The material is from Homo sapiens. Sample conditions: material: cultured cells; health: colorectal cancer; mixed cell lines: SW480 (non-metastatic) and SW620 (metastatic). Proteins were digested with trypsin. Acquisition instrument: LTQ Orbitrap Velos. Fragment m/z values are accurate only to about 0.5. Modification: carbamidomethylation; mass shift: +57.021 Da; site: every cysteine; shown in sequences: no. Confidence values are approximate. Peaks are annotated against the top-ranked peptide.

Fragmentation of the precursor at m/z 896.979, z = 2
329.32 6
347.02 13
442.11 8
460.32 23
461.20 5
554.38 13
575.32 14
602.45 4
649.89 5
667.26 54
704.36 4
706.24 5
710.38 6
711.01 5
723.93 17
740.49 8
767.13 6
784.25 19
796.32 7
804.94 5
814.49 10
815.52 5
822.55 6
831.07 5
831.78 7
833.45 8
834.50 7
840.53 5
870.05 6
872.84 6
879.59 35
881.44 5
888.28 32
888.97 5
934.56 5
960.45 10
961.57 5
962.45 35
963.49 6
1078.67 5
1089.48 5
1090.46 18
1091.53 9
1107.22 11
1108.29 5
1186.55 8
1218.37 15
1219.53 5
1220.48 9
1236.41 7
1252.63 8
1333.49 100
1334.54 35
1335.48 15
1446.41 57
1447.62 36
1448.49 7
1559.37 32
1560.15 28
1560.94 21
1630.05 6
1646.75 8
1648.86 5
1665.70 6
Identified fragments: 347.02 = y3+, 460.32 = y4+, 575.32 = y5+, 960.45 = y8+, 1089.48 = y9+, 710.38 = y12++, 784.25 = y13++, 840.53 = y14++, 704.36 = b6+, 833.45 = b7+, 962.45 = b8+, 1090.46 = b9+, 1218.37 = b10+, 1333.49 = b11+, 1446.41 = b12+, 723.93 = b12++, 1646.75 = b14+, 442.11 = y4-H2O+, 814.49 = y7-NH3+, 667.26 = b11++ or y11++, 888.28 = parent-H2O++, 815.52 = y7-NH3+ M+1, 961.57 = y8+ M+1, 963.49 = b8+ M+1, 1091.53 = b9+ M+1, 1219.53 = b10+ M+1, 1334.54 = b11+ M+1
Sequence: ILFSSREEQQDILSK, probability 99%
Modified residues: none | Molecular formula: C78H129N21O27 | Explained intensity: 59% | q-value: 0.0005 | Species: Homo sapiens | Residues the ladder does not order: S4-R6, L13-S14